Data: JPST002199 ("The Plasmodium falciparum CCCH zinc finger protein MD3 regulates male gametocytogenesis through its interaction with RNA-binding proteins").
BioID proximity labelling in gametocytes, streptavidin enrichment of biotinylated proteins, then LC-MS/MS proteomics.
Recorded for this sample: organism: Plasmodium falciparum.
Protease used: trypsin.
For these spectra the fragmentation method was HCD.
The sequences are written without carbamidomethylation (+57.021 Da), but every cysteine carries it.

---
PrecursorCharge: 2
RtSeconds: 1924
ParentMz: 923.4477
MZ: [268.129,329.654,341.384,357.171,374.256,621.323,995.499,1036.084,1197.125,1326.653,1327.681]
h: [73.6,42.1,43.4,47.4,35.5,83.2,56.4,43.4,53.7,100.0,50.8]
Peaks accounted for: 621.323 is y5, 995.499 is y9, 1326.653 is y12 +PAY
Rank 1: FSPTSPAYSISSPVYDK (toss-up)
Measured neutral mass: 1844.881 Da